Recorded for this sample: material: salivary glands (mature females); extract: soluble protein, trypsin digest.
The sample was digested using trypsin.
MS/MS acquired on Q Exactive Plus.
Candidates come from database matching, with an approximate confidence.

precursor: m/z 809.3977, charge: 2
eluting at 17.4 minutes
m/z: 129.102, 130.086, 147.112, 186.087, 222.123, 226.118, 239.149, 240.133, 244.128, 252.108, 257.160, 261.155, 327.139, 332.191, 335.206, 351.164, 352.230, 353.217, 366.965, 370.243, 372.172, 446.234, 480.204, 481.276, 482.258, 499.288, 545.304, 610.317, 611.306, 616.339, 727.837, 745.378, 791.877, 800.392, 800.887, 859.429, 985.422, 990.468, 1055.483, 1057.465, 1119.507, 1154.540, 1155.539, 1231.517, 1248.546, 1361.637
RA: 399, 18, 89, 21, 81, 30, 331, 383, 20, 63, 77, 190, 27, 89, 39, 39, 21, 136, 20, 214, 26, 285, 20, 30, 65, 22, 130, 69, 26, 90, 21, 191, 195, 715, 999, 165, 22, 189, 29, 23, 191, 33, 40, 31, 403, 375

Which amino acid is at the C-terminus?
That is lysine (K).

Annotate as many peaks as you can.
{"y1-H2O": 129.102, "y1-NH3": 130.086, "y1": 147.112, "int(NA)": 186.087, "b2-H2O": 239.149, "b2-NH3": 240.133, "y2-NH3": 244.128, "b2": 257.160, "y2": 261.155, "y3": 332.191, "b3-H2O": 352.230, "b3-NH3": 353.217, "b3": 370.243, "y4": 446.234, "b4-H2O": 481.276, "b4-NH3": 482.258, "b4": 499.288, "y5": 545.304, "b5-H2O": 610.317, "b5-NH3": 611.306, "y6": 616.339, "b13-NH3^2+": 727.837, "y7": 745.378, "parent-H2O^2+": 800.392, "parent-NH3^2+": 800.887, "y8": 859.429, "b8-NH3": 985.422, "y9": 990.468, "b9-H2O": 1055.483, "y10": 1119.507, "b10-H2O": 1154.540, "b10-NH3": 1155.539, "y11-NH3": 1231.517, "y11": 1248.546, "y12": 1361.637}

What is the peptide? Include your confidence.
  QKIEEMNEAVNANK (99%)